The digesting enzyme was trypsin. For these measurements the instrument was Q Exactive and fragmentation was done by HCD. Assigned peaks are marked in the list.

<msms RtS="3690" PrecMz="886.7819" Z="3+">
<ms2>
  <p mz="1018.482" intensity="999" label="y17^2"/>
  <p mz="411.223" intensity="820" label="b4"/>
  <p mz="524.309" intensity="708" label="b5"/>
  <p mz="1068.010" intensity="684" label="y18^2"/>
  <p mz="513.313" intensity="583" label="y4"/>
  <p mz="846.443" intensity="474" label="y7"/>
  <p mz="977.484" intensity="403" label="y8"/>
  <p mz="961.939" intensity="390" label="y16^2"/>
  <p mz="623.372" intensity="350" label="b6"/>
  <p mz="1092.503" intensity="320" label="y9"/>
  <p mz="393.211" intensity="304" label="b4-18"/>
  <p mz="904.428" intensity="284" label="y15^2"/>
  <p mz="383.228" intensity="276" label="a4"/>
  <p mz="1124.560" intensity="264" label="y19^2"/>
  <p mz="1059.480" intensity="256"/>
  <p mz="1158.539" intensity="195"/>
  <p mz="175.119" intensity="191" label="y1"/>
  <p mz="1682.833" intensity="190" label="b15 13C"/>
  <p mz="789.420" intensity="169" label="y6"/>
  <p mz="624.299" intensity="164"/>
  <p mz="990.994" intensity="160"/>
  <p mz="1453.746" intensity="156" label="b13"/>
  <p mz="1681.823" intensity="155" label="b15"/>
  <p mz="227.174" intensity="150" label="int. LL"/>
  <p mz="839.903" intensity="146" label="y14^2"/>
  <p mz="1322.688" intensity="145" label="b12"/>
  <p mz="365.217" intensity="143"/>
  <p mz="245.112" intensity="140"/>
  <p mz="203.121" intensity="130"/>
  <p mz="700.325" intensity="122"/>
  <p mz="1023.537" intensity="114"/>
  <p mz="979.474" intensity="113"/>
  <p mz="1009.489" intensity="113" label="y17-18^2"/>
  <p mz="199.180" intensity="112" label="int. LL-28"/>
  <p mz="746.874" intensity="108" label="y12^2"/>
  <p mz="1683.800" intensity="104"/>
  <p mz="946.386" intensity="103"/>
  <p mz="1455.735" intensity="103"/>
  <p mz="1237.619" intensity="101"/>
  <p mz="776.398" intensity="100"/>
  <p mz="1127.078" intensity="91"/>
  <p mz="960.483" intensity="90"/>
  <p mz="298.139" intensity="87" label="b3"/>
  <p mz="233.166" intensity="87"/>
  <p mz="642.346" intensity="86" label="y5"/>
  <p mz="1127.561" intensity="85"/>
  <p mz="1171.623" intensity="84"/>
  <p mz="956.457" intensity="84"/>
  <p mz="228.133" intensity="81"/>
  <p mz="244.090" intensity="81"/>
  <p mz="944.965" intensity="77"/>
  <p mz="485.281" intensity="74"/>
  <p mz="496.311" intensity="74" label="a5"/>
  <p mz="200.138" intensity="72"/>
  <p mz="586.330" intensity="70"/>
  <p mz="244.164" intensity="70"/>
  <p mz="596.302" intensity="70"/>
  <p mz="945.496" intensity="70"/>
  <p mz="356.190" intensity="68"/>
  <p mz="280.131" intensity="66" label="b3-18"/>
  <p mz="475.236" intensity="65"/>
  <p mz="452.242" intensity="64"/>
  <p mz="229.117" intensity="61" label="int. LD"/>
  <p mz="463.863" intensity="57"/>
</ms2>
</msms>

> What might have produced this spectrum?
  (pyro)-QVSLLVLDEADRMLDMGFEPQIR	confident

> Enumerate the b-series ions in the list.
b3, b4, b5, b6, b12, b13 and b15.

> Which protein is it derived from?
RNA helicase (LOC104217693, A0A1U7VMW2, Nicotiana sylvestris), residues 633 to 655; the same sequence is also encoded elsewhere (other genes: 2).

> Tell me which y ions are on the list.
y1, y4, y5, y6, y7, y8, y9, y12, y14, y15, y16, y17, y18 and y19.